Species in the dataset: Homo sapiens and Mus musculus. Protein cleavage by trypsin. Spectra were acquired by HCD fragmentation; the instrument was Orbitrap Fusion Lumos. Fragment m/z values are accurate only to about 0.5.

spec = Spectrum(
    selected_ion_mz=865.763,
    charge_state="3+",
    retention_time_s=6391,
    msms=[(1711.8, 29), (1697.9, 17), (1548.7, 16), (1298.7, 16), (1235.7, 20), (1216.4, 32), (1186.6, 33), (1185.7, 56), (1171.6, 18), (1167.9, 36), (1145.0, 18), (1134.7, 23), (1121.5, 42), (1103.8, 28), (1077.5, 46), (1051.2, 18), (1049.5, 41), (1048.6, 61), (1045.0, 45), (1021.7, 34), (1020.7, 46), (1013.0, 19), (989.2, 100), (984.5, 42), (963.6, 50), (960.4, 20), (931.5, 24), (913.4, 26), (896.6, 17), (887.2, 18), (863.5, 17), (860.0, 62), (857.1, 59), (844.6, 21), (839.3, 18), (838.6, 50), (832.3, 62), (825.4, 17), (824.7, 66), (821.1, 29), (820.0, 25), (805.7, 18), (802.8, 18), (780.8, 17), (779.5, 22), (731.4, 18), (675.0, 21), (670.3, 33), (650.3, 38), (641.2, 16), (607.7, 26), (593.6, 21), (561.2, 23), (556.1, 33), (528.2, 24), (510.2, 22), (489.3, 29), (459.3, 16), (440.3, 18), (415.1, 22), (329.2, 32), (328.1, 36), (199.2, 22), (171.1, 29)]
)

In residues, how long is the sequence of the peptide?
22 residues in total.

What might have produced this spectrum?
TPEDLNTIYSYLHGM(+15.99)EILSNLR (very high, 99%)

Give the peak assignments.
171.1 [a2], 199.2 [b2], 328.1 [b3], 489.3 [y4], 528.2 [a5], 556.1 [b5], 593.6 [y10^2], 650.3 [y11^2], 670.3 [b6], 731.4 [y12^2], 802.8 [b14^2], 832.3 [y21^3], 844.6 [y7], 860.0 [precursor-H2O^3], 913.4 [y15^2], 963.6 [y16^2], 1020.7 [y17^2], 1045.0 [b18-H2O^2], 1048.6 [y9], 1049.5 [y9 M+1], 1077.5 [y18^2], 1134.7 [y19^2 or b10], 1185.7 [y10], 1186.6 [y10 M+1], 1298.7 [y11], 1548.7 [y13], 1711.8 [y14]

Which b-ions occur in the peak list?
b2, b3, b5, b6 and b14.